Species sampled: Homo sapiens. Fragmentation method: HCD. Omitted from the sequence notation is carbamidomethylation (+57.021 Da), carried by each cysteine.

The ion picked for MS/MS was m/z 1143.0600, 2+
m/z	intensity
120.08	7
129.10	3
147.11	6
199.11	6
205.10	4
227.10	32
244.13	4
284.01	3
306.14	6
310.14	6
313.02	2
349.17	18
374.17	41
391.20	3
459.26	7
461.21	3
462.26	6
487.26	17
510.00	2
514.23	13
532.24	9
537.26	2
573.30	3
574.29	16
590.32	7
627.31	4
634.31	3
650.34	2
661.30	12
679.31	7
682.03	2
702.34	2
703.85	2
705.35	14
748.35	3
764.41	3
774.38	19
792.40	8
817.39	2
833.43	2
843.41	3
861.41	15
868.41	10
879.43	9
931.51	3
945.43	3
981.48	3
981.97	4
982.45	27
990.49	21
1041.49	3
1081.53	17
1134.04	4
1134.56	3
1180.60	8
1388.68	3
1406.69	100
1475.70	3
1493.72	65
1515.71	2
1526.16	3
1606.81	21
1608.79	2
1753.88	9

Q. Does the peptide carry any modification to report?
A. None to report.

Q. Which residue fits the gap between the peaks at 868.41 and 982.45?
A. The distance between the peaks is 114.04, which fits the residue mass of asparagine (N), 114.04.

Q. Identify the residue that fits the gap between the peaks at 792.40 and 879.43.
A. Measured gap 87.03 versus residue mass 87.03: a match to serine (S).

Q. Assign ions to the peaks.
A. 147.11 = y1; 349.17 = y3; 462.26 = y4; 590.32 = y5; 705.35 = y6; 868.41 = y7; 982.45 = y8; 1081.53 = y9; 1180.60 = y10; 1406.69 = y12; 703.85 = y12++; 1493.72 = y13; 1606.81 = y14; 1753.88 = y15; 990.49 = y17++; 205.10 = b2; 306.14 = b3; 532.24 = b5; 679.31 = b6; 792.40 = b7; 879.43 = b8; 129.10 = y1-H2O; 244.13 = y2-H2O; 573.30 = y5-NH3; 1388.68 = y12-H2O; 1475.70 = y13-H2O; 981.48 = y17-H2O++; 981.97 = y17-NH3++; 514.23 = b5-H2O; 661.30 = b6-H2O; 774.38 = b7-H2O; 861.41 = b8-H2O; 764.41 = a7; 1134.04 = p-H2O++; 199.11 = internal TP; 227.10 = internal PE; 374.17 = internal PEF; 487.26 = internal PEFL; 574.29 = internal PEFLS; 120.08 = imm. F

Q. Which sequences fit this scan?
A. FGTPEFLSPEVVNYDQISDK
Reliability: secure, 99%
Lower-ranked matches: none